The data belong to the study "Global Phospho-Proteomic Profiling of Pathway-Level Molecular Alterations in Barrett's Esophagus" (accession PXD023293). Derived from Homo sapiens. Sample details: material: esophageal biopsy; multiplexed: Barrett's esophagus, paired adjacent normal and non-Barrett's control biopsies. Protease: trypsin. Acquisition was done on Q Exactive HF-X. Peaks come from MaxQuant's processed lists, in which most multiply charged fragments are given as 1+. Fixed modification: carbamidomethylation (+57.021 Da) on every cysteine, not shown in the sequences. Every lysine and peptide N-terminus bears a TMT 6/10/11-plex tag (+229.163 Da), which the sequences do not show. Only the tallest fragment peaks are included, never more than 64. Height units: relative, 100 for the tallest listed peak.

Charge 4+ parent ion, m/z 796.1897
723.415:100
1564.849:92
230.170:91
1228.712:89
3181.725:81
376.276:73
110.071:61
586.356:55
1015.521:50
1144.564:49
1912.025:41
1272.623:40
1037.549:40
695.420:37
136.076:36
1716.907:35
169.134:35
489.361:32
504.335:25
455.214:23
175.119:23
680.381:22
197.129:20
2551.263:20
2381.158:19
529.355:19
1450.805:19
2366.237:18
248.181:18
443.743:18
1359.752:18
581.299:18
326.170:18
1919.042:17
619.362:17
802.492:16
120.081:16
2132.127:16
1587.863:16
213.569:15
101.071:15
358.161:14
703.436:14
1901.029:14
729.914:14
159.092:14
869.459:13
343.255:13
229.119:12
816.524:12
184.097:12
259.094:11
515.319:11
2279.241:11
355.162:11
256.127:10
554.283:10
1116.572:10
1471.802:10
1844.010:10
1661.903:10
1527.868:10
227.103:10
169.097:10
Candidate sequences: {"LVQQTILCHQNPVTGLLPASYDQK": "fairly high"}
PTMs: only the fixed ones | Formula: C136[13C]8H235N35[15N]2O41S | Calculated monoisotopic mass: 3180.7371 Da | Precursor mass error: -2.3 ppm | Explained intensity: 33% | Cleavages seen: 10 of 23 | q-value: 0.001 | Protein match: Phosphorylase b kinase regulatory subunit alpha, skeletal muscle isoform (PHKA1, P46020) | Residues: 17-40 | Taxon: Homo sapiens | Measured neutral mass: 3180.730 Da
Labelled peaks:
b11 1564.849
whole tag 230.170
y1 376.276
imm(H) 110.071
y7 1037.549
imm(Y) 136.076
y2 504.335
b10 1450.805
y19-NH3 2366.237
b15 1919.042
y3 619.362
imm(Q) 101.071
b15-H2O 1901.029
y5 869.459
b1 343.255
b14-H2O 1844.010
b12 1661.903